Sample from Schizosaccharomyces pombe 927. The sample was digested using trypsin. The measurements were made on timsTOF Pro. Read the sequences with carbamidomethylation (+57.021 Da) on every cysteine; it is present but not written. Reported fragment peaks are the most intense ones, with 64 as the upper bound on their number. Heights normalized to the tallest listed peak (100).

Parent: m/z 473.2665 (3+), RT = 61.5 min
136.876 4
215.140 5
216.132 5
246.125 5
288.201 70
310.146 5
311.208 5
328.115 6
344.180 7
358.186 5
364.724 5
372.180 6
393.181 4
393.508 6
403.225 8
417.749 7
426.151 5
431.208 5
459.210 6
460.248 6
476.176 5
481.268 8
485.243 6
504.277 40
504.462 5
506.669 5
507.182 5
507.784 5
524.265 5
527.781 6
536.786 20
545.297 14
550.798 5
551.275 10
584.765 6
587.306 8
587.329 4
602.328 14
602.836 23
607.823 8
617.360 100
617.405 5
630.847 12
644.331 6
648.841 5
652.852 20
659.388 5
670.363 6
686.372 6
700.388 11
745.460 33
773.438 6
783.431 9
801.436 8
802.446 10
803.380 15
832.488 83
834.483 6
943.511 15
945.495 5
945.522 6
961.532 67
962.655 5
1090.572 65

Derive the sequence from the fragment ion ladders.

The precursor ion at m/z 473.2665 carries charge 3+, so its neutral mass is 1416.778 Da.

y series, read from the C-terminus, starting from water plus a proton (19.018):
y2 288.201: +269.183 = a gap consistent with L/I + R
y3 403.225: +115.024 = D
y4 504.277: +101.052 = T
y5 617.360: +113.083 = L/I
y6 745.460: +128.100 = K
y7 832.488: +87.028 = S
y8 961.532: +129.044 = E
y9 1090.572: +129.040 = E
Beyond the last y ion, up to the whole peptide (MH+): 327.21 = an unassigned stretch

The b series goes from the N-terminus, and its starting value is a proton (1.007):
b2 215.140: +214.133 = a gap consistent with L/I + T
b? 801.436: +586.296 = an unassigned stretch

b 215.140 plus y 1090.572 differs from the neutral mass plus two protons by 113.08 = L/I

From these steps alone: <gap 214.133>LEESKLTD<gap 269.183>. Each L may be isoleucine.

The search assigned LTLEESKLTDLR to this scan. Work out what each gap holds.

- LT: calculated 214.132, observed 214.133
- LR: calculated 269.185, observed 269.183
Its calculated mass is 1416.782 Da, and the precursor gives 1416.778.

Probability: 99%
Explained peaks:
b2+: 215.140
int SK: 216.132
y2+: 288.201
int TLE: 344.180
y6-NH3++: 364.724
y3+: 403.225
int LEES: 459.210
y8++: 481.268
y4+: 504.277
y9-H2O++: 536.786
y10++: 602.328
y5+: 617.360
y11-NH3++: 644.331
y11++: 652.852
y6+: 745.460
a7+: 773.438
b7-H2O+: 783.431
b7+: 801.436
y7+: 832.488
y8-H2O+: 943.511
y8+: 961.532
y9+: 1090.572